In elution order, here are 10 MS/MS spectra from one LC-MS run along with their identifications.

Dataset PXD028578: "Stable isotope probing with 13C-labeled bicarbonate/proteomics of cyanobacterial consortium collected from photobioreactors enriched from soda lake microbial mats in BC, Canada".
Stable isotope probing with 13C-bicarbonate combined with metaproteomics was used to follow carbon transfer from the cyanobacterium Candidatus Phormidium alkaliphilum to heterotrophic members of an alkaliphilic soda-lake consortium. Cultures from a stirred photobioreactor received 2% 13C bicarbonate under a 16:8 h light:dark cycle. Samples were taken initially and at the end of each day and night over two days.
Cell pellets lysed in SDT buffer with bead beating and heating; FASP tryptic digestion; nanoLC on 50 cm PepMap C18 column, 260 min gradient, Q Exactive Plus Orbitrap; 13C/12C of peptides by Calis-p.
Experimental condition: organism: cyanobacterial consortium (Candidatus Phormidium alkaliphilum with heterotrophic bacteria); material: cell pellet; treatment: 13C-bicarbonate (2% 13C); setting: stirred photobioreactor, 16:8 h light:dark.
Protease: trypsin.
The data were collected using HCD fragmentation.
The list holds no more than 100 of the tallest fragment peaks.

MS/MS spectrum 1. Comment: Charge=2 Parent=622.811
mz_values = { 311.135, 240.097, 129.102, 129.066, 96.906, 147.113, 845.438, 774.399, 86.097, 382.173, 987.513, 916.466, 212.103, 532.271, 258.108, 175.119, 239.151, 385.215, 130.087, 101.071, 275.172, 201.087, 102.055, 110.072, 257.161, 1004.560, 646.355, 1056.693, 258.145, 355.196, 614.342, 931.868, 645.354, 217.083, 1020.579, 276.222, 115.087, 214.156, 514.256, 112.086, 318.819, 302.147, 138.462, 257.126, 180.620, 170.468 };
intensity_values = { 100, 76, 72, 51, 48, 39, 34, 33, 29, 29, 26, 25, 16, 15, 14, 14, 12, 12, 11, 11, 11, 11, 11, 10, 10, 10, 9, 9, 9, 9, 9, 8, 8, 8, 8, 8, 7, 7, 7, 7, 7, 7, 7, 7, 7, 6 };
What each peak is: y1 +K = 147.113, y2 +Q = 275.172, y4 +EQ = 532.271, y5 +I = 645.354, y6 +E = 774.399, y7 +A = 845.438, y8 +A = 916.466, y9 +A = 987.513, b2 +EQ = 258.108, y1-H2O = 129.102, y1-NH3 = 130.087, y2-H2O = 257.161, y2-NH3 = 258.145, y4-H2O = 514.256, b2-H2O = 240.097, b3-H2O = 311.135, b4-H2O = 382.173, a1 = 102.055, internal AE = 201.087, internal QQ = 257.126, immonium L/I = 86.097, immonium Q = 101.071
Candidate sequences: {"EQAAAEIEQQK": "99%"}
Mods: none | Matched intensity: 67%

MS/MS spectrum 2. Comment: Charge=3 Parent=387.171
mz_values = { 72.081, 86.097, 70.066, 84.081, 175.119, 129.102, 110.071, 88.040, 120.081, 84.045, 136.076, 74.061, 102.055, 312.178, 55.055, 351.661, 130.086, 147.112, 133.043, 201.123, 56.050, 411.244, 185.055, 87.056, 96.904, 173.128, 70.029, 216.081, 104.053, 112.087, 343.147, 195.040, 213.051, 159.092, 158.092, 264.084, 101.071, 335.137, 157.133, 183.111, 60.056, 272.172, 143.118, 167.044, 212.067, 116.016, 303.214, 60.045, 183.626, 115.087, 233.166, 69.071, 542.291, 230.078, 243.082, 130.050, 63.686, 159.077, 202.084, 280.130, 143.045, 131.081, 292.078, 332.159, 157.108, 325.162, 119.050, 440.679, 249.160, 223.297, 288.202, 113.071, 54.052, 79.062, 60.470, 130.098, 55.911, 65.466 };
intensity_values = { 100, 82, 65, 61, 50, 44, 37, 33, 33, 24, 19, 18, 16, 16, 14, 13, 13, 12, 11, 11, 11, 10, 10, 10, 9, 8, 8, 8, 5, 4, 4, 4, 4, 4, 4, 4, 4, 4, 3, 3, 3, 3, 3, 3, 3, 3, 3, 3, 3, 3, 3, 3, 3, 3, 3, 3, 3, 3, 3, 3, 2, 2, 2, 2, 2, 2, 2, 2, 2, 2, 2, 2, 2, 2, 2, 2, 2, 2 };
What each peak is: y1 +R = 175.119, y2 +H = 312.178, y3 +V = 411.244, y4 +M = 542.291, y5^2 +C[Carbamidomethyl] = 351.661, b2 +DN = 230.078, y1-H2O = 157.108, y1-NH3 = 158.092, y5-NH3^2 = 343.147, b2-H2O = 212.067, b2-NH3 = 213.051, a1 = 88.040, a2 = 202.084, immonium V = 72.081, immonium E-H2O = 84.045, immonium N = 87.056, immonium E = 102.055, immonium M = 104.053, immonium H = 110.071, immonium R-NH3 = 112.087, immonium C(cam) = 133.043
Candidate sequences: {"DNEVC[Carbamidomethyl]MVHR": "98%"}
Mods: carbamidomethylation on C5 | Matched intensity: 40%

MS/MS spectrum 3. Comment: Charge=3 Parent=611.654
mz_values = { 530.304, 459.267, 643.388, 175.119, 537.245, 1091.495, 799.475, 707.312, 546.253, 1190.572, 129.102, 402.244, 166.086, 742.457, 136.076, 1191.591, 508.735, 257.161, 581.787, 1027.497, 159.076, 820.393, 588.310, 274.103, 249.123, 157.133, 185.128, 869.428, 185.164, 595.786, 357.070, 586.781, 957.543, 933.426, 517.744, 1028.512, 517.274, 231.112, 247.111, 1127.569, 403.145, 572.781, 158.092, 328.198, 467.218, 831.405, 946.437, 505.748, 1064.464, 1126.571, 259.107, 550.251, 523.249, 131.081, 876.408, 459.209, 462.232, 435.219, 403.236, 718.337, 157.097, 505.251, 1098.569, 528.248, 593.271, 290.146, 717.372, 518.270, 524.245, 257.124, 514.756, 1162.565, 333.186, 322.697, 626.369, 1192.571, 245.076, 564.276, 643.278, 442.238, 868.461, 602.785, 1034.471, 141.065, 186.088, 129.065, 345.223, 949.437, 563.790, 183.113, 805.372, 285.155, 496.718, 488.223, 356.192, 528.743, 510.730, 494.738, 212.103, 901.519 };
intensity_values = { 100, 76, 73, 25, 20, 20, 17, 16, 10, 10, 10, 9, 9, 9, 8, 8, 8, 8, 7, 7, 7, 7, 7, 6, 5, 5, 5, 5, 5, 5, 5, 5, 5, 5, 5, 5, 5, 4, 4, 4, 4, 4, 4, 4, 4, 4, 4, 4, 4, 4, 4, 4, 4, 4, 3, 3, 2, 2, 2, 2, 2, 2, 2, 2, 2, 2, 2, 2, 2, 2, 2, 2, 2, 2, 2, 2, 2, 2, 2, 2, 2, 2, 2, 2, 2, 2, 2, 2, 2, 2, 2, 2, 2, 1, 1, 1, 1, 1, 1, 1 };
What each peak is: y1 +R = 175.119, y3 +AV = 345.223, y4 +G = 402.244, y5 +G = 459.267, y6 +A = 530.304, y7 +I = 643.388, y8 +V = 742.457, y9 +G = 799.475, y11 +GT = 957.543, b2 +VM[Oxidation] = 247.111, b4 +M[Oxidation]R = 550.251, b6 +PA = 718.337, b7 +S = 805.372, b8 +A = 876.408, b9 +G = 933.426, b9^2 = 467.218, b10 +T = 1034.471, b10^2 = 517.744, b11 +G = 1091.495, b11^2 = 546.253, b12 +V = 1190.572, b12^2 = 595.786, y1-NH3 = 158.092, y2-NH3 = 257.161, y3-NH3 = 328.198, y5-NH3 = 442.238, y7-NH3 = 626.369, b2-CH4SO = 183.113, b9-CH4SO = 869.428, b10-H2O^2 = 508.735, b11-CH4SO = 1027.497, b11-H2O^2 = 537.245, b12-CH4SO = 1126.571, b12-H2O^2 = 586.781, a12 = 1162.565, internal AG = 129.065, internal GV-CO = 129.102, internal AS-CO = 131.081, internal AS-H2O = 141.065, internal GV = 157.097, internal IA-CO = 157.133, internal AS = 159.076, internal IA = 185.128, internal AGG = 186.088, internal AGGA = 257.124, internal GGAV = 285.155, b12-CH4SO iso1 = 1127.569
Candidate sequences: {"VM[Oxidation]M[Oxidation]RPASAGTGVIAGGAVR": "99%"}
Mods: oxidation on M2 and oxidation on M3 | Matched intensity: 73%

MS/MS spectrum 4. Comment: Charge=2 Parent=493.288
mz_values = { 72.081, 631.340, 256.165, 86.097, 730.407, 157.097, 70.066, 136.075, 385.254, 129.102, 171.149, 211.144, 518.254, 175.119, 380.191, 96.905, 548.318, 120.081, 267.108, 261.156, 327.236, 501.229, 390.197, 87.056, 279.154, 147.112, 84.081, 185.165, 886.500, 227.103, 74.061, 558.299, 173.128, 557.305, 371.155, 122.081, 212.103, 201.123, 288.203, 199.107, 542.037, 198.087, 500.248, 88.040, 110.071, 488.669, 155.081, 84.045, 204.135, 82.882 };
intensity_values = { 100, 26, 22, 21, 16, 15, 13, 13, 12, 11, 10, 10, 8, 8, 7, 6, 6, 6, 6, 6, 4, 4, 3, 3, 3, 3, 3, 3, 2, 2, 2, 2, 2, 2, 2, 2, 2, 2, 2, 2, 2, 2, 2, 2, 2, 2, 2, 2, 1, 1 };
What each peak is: y1 +K = 147.112, y2 +G = 204.135, y3 +G = 261.156, y4 +E = 390.197, y5 +Q = 518.254, y6 +I = 631.340, y7 +V = 730.407, y9 +GV = 886.500, b2 +VG = 157.097, b3 +V = 256.165, y5-H2O = 500.248, y5-NH3 = 501.229, a2 = 129.102, immonium V = 72.081, immonium E-H2O = 84.045, immonium K-NH3 = 84.081, immonium L/I = 86.097
Candidate sequences: {"VGVVIQEGGK": "99%"}
Mods: none | Matched intensity: 63%

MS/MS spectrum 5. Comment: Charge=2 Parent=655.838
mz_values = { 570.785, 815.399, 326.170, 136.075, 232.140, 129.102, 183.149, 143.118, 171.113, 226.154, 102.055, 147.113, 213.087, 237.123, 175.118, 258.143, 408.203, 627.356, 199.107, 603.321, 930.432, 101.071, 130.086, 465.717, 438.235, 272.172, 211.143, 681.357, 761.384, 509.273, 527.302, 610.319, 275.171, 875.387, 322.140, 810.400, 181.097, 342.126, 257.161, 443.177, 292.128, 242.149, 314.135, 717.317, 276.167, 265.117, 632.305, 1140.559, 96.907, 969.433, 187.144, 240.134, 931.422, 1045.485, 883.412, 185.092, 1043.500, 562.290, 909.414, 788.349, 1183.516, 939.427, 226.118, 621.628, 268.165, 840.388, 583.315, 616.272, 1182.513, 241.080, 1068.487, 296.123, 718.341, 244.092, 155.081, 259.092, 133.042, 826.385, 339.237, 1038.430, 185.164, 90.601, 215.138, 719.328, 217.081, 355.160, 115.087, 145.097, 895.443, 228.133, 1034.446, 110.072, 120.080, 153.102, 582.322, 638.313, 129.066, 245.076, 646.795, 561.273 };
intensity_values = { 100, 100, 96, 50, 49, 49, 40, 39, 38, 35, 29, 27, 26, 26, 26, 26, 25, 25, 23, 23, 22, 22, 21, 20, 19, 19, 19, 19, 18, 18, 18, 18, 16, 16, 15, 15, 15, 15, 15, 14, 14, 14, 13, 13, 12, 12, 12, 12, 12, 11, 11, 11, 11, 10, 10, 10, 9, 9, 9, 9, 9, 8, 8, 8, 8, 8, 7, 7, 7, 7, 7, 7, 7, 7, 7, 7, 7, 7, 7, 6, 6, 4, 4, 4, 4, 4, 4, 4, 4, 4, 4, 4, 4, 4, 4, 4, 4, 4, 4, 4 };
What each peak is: y1 +R = 175.118, y2 +G = 232.140, y6 = 603.321, y7 +D = 718.341, y8 +P = 815.399, y8^2 = 408.203, y9 +D = 930.432, y9^2 = 465.717, y11 +PL = 1140.559, y11^2 = 570.785, b2 +GI = 171.113, b3 +P = 268.165, b2-H2O = 153.102, a2 = 143.118, internal DGA = 244.092, internal GAK = 257.161, internal PLD = 326.170
Candidate sequences: {"GIPLDPDGAKDGR": "99%"}
Mods: none | Matched intensity: 36%
Apparently also in the isolation window: TPDEPKINEEEATAYQK (3+, m/z 654.98): y1 = 147.113, b2 = 199.107, y2 = 275.171, b3 = 314.135, y3 = 438.235, b4 = 443.177, y4 = 509.273, y5 = 610.319, y6 = 681.357, y7 = 810.400, y9 = 1068.487

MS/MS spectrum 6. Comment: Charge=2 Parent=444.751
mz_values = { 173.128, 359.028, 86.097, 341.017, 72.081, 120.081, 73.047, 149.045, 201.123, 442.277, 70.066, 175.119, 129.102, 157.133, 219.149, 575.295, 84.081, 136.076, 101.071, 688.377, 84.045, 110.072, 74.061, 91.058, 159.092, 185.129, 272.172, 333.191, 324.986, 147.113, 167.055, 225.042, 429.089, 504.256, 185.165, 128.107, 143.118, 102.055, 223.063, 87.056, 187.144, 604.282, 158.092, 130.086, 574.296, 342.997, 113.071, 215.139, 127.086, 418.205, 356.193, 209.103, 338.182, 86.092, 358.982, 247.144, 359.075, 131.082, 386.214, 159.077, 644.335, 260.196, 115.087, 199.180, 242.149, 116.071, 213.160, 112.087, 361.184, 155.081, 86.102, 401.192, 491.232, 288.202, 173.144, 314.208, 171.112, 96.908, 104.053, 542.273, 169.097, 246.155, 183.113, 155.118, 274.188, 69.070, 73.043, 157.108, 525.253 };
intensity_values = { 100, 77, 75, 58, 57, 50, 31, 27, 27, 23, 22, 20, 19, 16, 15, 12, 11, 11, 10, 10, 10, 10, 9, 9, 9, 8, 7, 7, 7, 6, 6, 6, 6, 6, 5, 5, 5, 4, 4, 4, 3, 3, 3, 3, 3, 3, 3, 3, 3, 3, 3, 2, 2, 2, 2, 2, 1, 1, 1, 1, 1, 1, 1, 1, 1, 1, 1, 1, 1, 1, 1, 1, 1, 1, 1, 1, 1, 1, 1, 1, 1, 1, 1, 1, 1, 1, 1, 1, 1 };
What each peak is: y1 +K = 147.113, y2 +W = 333.191, y4 +GN = 504.256, y5 +A = 575.295, y6 +L = 688.377, b2 +TV = 201.123, b3 +L = 314.208, y1-H2O = 129.102, y1-NH3 = 130.086, b2-H2O = 183.113, a1 = 74.061, a2 = 173.128, internal LAG = 242.149, internal LAGN = 356.193, immonium V = 72.081, immonium K-NH3 = 84.081, immonium L/I = 86.097, immonium N = 87.056, immonium W = 159.092
Candidate sequences: {"TVLAGNWK": "98%"}
Mods: none | Matched intensity: 41%

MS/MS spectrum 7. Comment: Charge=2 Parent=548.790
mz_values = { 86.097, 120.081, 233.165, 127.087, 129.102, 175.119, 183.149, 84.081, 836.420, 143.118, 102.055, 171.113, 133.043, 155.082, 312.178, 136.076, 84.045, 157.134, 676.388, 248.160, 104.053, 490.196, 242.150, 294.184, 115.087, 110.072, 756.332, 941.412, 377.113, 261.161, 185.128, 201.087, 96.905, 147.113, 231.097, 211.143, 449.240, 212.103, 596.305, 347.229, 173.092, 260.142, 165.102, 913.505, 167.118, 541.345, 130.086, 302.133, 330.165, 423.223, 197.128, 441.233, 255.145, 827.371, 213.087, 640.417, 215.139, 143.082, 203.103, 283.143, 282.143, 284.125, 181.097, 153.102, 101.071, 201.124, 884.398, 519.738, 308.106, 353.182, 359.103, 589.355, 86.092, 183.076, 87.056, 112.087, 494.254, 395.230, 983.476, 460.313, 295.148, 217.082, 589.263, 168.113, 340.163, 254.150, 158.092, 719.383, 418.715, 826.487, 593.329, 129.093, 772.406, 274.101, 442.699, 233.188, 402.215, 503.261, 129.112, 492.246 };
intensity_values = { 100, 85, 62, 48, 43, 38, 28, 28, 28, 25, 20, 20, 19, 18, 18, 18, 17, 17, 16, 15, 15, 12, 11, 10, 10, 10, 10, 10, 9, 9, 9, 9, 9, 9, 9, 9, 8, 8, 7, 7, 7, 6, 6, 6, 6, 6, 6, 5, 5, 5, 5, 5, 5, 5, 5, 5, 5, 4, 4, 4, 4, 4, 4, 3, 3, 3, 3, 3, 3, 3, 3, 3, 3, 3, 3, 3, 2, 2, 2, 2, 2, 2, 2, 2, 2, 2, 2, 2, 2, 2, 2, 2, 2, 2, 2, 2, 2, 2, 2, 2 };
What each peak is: y1 +K = 147.113, y2 +T = 248.160, y3 +V = 347.229, y4 +L = 460.313, y5 +E = 589.355, y6 +S = 676.388, y7 +C[Carbamidomethyl] = 836.420, y7^2 = 418.715, y8 +F = 983.476, y8^2 = 492.246, b2 +LF = 261.161, y1-H2O = 129.102, y1-NH3 = 130.086, a2 = 233.165, internal SEL = 330.165, internal C[Carbamidomethyl]SE-H2O = 359.103, internal C[Carbamidomethyl]SE = 377.113, internal C[Carbamidomethyl]SEL = 490.196, immonium E-H2O = 84.045, immonium K-NH3 = 84.081, immonium L/I = 86.097, immonium E = 102.055, immonium F = 120.081, immonium C(cam) = 133.043
Candidate sequences: {"LFC[Carbamidomethyl]SELVTK": "99%"}
Mods: carbamidomethylation on C3 | Matched intensity: 48%

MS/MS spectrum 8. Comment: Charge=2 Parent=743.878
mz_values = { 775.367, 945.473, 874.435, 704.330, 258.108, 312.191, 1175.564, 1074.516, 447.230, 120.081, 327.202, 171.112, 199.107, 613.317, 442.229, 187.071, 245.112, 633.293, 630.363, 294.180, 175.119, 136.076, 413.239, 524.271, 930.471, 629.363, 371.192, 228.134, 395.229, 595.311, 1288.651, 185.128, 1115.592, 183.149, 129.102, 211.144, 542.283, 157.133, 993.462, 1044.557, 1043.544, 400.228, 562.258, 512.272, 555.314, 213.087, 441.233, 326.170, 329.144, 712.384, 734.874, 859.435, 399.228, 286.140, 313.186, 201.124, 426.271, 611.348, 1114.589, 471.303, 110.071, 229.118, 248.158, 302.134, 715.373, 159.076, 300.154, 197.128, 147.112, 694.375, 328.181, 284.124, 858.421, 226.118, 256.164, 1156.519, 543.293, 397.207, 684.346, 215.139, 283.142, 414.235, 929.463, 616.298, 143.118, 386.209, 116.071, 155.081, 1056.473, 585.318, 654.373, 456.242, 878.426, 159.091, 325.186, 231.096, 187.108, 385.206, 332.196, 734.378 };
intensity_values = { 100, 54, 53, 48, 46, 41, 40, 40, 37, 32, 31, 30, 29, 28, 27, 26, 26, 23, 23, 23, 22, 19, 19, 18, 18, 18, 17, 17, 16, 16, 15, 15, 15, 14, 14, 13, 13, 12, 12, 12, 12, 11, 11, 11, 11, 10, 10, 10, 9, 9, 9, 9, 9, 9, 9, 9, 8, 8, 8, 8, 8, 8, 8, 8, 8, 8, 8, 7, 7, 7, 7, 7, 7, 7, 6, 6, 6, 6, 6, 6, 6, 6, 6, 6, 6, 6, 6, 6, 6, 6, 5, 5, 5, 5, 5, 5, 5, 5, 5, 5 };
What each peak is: y1 +R = 175.119, y4 +SQG = 447.230, y5 +D = 562.258, y6 +A = 633.293, y7 +A = 704.330, y8 +A = 775.367, y9 +V = 874.435, y10 +A = 945.473, y11 +E = 1074.516, y12 +T = 1175.564, y13 +L = 1288.651, b2 +TP = 199.107, b3 +L = 312.191, b4 +T = 413.239, b5 +E = 542.283, b6 +A = 613.317, b7 +V = 712.384, y14-H2O^2 = 684.346, b3-H2O = 294.180, b4-H2O = 395.229, b5-H2O = 524.271, b6-H2O = 595.311, b7-H2O = 694.375, a2 = 171.112, precursor-H2O^2 = 734.874, internal AD-CO = 159.076, internal PL-CO = 183.149, internal AD = 187.071, internal LT-H2O = 197.128, internal PL = 211.144, internal TE-H2O = 213.087, internal LT = 215.139, internal TE = 231.096, internal AAD = 258.108, internal TEA-H2O = 284.124, internal EAV = 300.154, internal TEA = 302.134, internal AVAA = 313.186, internal AAAD = 329.144, internal EAVA = 371.192, internal PLTE = 441.233, internal PLTEA = 512.272
Candidate sequences: {"TPLTEAVAAADSQGR": "99%"}
Mods: none | Matched intensity: 61%

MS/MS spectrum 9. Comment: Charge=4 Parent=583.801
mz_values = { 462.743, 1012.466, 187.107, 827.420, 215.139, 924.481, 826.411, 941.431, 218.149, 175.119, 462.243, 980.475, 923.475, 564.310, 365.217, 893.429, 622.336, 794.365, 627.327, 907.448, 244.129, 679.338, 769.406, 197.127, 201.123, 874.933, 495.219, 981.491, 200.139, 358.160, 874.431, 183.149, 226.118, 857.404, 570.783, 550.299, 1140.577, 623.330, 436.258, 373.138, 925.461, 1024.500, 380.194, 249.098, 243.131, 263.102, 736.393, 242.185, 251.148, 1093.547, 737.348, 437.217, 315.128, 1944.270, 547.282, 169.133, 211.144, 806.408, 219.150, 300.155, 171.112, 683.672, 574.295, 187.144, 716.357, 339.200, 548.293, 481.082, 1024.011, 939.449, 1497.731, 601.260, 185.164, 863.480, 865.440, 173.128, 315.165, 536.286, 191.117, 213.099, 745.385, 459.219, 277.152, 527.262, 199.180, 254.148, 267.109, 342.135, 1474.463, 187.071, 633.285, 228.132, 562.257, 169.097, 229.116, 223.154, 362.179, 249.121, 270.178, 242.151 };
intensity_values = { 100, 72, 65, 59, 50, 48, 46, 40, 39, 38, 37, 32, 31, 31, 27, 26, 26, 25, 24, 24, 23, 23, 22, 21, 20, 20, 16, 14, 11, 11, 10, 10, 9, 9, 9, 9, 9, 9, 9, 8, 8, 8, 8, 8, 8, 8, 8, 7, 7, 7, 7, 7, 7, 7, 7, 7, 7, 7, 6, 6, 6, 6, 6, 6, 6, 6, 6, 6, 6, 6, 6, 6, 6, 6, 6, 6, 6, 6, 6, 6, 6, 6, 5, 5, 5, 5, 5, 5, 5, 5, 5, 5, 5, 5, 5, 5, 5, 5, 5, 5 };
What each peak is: y2 +AK = 218.149, y3 +F = 365.217, y4 +A = 436.258, y5 +Q = 564.310, y6 +D = 679.338, y7 +F = 826.411, y8 +D = 941.431, y9 +A = 1012.466, y10 +K = 1140.577, y10^2 = 570.783, y11^2 +I = 627.327, y13 +ED = 1497.731, y15^2 +HI = 874.431, y18^2 +GLE = 1024.011, b2 +VS = 187.107, b15^2 = 827.420, b20^2 = 1093.547, y2-H2O = 200.139, y2-NH3 = 201.123, y5-NH3 = 547.282, y15-H2O^2 = 865.440, b2-H2O = 169.097, b14-NH3^2 = 745.385, internal SVG-H2O = 226.118, internal SVG = 244.129, internal VGL = 270.178, internal GLE = 300.155, internal DQA = 315.128, internal KAD = 315.165, internal IED = 358.160, internal LEH-H2O = 362.179, internal LEH = 380.194, internal HIED = 495.219, y15^2 iso1 = 874.933
Candidate sequences: {"VSVGLEHIEDIKADFDQAFAK": "99%"}
Mods: none | Matched intensity: 44%

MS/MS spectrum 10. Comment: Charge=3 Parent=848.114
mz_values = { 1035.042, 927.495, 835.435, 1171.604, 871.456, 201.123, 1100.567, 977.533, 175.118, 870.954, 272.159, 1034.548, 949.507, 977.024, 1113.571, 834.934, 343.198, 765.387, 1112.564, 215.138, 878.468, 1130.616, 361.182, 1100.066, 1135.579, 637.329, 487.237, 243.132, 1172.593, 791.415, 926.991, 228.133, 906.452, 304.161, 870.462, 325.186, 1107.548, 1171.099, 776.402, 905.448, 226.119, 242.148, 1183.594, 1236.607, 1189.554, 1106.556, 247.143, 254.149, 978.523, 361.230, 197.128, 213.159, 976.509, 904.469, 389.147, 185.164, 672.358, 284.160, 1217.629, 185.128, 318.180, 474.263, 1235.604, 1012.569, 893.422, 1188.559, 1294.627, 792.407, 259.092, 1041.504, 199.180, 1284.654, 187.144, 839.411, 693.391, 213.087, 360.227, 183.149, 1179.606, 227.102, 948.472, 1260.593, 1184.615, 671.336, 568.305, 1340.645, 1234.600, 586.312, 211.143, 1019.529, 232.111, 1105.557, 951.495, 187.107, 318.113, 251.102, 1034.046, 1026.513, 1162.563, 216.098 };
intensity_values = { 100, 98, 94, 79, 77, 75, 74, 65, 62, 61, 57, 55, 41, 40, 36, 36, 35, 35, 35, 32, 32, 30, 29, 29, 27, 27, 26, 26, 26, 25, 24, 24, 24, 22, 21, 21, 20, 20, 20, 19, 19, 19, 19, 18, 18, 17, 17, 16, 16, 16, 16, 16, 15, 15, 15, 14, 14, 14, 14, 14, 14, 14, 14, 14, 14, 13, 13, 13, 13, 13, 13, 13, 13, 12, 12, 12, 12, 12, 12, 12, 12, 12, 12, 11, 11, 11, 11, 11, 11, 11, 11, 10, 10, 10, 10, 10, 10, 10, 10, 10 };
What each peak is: y1 +R = 175.118, y2 +E = 304.161, y3 +G = 361.182, y4 +I = 474.263, y5 +Y = 637.329, y6 +Q = 765.387, y7 +I = 878.468, y8 +A = 949.507, y9 +Y = 1112.564, y11 +TA = 1284.654, b2 +VQ = 228.133, b6 = 586.312, b6-H2O = 568.305, y9 iso1 = 1113.571
Candidate sequences: {"VQSGTIVGLGTGSTTAYAIQYIGER": "99%"}
Mods: none | Matched intensity: 16%